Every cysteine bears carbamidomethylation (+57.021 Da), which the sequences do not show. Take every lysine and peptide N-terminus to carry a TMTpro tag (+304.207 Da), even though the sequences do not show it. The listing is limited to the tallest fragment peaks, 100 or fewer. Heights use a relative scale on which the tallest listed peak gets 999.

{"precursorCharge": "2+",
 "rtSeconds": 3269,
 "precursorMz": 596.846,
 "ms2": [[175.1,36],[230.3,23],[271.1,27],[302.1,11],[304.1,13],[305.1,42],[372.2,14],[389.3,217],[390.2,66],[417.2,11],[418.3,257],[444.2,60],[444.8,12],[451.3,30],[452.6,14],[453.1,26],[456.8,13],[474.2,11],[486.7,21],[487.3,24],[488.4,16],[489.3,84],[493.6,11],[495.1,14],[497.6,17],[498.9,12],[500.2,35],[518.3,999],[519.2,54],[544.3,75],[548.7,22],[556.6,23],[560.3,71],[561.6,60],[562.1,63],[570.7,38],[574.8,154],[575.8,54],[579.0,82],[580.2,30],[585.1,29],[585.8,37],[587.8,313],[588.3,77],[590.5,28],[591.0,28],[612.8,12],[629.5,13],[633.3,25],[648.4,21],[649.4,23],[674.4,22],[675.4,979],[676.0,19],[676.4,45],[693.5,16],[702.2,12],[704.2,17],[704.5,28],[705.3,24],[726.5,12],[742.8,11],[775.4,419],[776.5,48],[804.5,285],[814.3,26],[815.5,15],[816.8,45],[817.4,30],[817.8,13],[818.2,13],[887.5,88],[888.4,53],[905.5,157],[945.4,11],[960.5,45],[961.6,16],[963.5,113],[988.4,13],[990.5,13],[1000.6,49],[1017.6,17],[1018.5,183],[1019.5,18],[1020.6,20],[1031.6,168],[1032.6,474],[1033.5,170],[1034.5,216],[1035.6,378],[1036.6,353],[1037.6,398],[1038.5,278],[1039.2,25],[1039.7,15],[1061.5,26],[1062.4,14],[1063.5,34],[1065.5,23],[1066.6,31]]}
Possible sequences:
1. IAADETLR [95%]
Formula: C45[13C]7H90N12[15N]2O17
Theoretical neutral mass: 1191.6784 Da
Matched intensity: 50%
Backbone bonds with an ion: 7 of 7
Measured neutral mass: 1191.677 Da
What each peak is: y1 = 175.1, y3 = 389.3, y4 = 518.3, y5 = 633.3, y6 = 704.5, y7 = 775.4, b1 = 418.3, b2 = 489.3, b3 = 560.3, b4 = 675.4, b5 = 804.5, b6 = 905.5, b7 = 1018.5, y2-NH3 = 271.1, y4-H2O = 500.2, b6-H2O = 887.5, b7-H2O = 1000.6, precursor-H2O 2+ = 587.8, y3 M+1 = 390.2, y4 M+1 = 519.2, b6-H2O M+1 = 888.4, b7 M+1 = 1019.5

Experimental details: This sample is of Streptomyces formicae origin. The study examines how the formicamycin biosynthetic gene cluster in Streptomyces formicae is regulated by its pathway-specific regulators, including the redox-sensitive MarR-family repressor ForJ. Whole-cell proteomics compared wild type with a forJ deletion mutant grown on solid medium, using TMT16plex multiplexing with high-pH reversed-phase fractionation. Digestion was done with trypsin. The instrument in this experiment was Orbitrap Eclipse; ions were fragmented by CID. Fragment masses are of low resolution, good to about 0.5 m/z.